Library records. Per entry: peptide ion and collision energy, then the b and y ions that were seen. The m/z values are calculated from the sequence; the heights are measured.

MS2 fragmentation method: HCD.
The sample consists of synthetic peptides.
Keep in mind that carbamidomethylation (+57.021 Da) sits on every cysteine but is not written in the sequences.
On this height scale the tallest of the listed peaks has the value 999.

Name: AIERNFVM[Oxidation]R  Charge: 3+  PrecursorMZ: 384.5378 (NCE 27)
175.119	62	y1
185.128	81	b2
211.115	5	y3^2
235.640	2	b4^2
284.649	5	y4^2
292.661	2	b5^2
322.154	94	y2
366.195	8	b6^2
419.721	96	y6^2
421.223	78	y3
470.272	11	b4
484.243	999	y7^2
540.785	255	y8^2
568.291	20	y4
584.315	50	b5
682.334	15	y5
731.383	41	b6

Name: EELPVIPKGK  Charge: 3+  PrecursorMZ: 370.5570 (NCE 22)
147.113	4	y1
204.134	15	y2
215.145	36	y4^2
259.092	18	b2
271.687	22	y5^2
321.221	18	y6^2
332.229	8	y3
369.747	999	y7^2
372.177	10	b3
426.289	138	y8^2
429.282	226	y4
469.229	7	b4
490.811	2	y9^2
542.366	121	y5
568.298	28	b5
641.434	49	y6
738.487	15	y7

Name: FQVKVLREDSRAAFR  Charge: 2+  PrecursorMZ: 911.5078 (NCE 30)
175.119	179	y1
276.134	122	b2
322.187	30	y2
375.203	24	b3
393.224	37	y3
464.262	120	y4
602.366	46	b5
679.881	49	b11^2
707.395	731	y6
715.399	33	b12^2
822.422	151	y7
824.452	557	b14^2
871.551	94	b7
951.464	64	y8
1000.594	149	b8
1115.621	999	b9
1202.653	30	b10
1647.897	51	b14

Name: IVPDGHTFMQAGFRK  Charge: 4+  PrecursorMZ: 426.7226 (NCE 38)
147.113	274	y1
213.160	318	b2
225.645	26	y3^2
254.156	181	y4^2
289.674	40	y5^2
303.214	88	y2
419.224	36	y7^2
507.304	773	y4
543.282	77	y9^2
578.341	999	y5
697.835	30	y12^2
706.399	573	y6
837.440	345	y7
984.508	142	y8
1085.556	145	y9

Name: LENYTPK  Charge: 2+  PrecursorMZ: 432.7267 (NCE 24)
147.113	104	y1
243.134	595	b2
244.166	214	y2
345.213	92	y3
357.177	50	b3
376.185	68	y6^2
508.277	127	y4
622.320	999	y5
751.362	526	y6

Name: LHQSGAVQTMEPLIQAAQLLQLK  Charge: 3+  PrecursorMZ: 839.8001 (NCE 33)
147.113	931	y1
251.150	678	b2
260.197	593	y2
388.255	592	y3
461.741	378	b9^2
501.340	387	y4
563.353	987	y10^2
594.299	748	b6
614.424	260	y5
640.309	301	b12^2
693.368	999	b7
742.482	334	y6
813.519	751	y7
821.426	674	b8
884.556	660	y8
922.474	330	b9
1012.615	687	y9
1053.515	341	b10
1335.836	680	y12

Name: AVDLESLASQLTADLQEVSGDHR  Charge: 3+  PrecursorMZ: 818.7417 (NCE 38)
171.113	34	b2
175.119	185	y1
286.140	99	b3
312.178	999	y2
484.226	83	y4
528.266	14	b5
571.258	229	y5
615.298	9	b6
670.327	180	y6
799.369	151	y7
927.428	139	y8
1040.512	147	y9
1155.539	128	y10
1226.576	179	y11